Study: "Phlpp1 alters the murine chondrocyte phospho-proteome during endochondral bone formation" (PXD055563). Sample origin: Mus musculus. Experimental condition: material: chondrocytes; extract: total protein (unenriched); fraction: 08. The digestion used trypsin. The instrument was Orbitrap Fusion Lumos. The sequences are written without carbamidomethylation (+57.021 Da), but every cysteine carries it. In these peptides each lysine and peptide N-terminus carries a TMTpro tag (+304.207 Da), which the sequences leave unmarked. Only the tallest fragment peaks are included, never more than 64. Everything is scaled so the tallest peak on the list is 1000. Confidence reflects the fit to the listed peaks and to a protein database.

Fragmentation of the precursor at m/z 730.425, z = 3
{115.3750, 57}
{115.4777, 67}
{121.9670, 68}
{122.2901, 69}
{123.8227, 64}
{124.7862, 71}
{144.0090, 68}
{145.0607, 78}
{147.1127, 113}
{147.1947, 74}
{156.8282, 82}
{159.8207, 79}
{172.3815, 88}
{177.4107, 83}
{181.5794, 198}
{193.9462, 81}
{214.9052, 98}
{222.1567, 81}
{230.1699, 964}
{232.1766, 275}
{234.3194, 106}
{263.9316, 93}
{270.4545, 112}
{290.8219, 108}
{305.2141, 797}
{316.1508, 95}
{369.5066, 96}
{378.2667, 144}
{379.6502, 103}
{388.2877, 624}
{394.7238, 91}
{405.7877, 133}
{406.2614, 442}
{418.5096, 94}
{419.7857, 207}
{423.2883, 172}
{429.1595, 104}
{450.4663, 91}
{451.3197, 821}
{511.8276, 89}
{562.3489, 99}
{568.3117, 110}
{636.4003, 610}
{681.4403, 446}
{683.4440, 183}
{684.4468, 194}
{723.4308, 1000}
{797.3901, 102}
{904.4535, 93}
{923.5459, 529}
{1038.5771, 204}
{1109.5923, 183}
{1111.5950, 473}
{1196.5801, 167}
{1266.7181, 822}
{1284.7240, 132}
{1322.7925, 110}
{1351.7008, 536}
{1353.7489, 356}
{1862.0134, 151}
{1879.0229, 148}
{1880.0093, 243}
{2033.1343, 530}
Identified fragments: y1 (451.3197); y3 (636.4003); y4 (723.4308); y6 (923.5459); y7 (1038.5771); y10 (1351.7008); b1 (406.2614); b2++ (419.7857); b4++ (511.8276); b6 (1266.7181); b7 (1353.7489); y2-NH3 (562.3489); a1 (378.2667); DSL internal (316.1508); PSED internal (429.1595); tag ion (305.2141)
Best hit: TKPSEDSLSGQK
How sure: 0.99
Mods: only the fixed ones
Chemical formula: C76[13C]21H164N18[15N]6O31
Bonds covered: 9 of 11
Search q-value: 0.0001
From protein: FMR1 autosomal homolog 2 (Fxr2, A0A991EKZ2)
Protein's organism: Mus musculus
Measured neutral mass: 2188.253 Da